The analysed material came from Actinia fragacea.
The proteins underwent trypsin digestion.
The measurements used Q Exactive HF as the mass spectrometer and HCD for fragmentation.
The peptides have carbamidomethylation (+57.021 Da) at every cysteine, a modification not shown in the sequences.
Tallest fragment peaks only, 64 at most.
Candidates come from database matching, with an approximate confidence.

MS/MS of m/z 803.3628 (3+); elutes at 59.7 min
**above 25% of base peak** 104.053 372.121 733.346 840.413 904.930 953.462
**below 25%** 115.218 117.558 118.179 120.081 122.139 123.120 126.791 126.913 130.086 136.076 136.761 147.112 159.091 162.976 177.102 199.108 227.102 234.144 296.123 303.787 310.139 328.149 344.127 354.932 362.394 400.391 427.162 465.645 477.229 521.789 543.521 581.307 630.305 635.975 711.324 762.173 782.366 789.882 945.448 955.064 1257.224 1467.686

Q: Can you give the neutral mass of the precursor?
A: Taking the proton mass 1.00728 off the m/z and then multiplying by 3 gives 2407.067 Da.

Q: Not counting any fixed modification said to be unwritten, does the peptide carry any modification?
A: Yes, this peptide carries cyclisation to pyroglutamate on the N-terminus.

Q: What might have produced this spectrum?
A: (-17.03)-QEMMPETLPDRSEVASFDQSK
Assignment confidence: near certain, 99%

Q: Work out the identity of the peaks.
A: 953.46 -> y17^2+; 372.12 -> b3; 733.35 -> y13^2+; 104.05 -> imm(M); 840.41 -> y15^2+; 904.93 -> y16^2+; 227.10 -> int PE; 310.14 -> int PET-H2O; 711.32 -> y6; 328.15 -> int PET; 782.37 -> y7; 789.88 -> y14^2+; 120.08 -> imm(F); 234.14 -> y2; 344.13 -> a3; 147.11 -> y1; 199.11 -> int PE-CO; 130.09 -> y1-NH3; 477.23 -> y4

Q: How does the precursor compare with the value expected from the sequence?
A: By calculation the m/z is 803.3630, which means an error of -0.3 ppm.

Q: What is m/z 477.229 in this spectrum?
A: mz=477.229; ion=y4; description=the last 4 residues (DQSK), charge 1+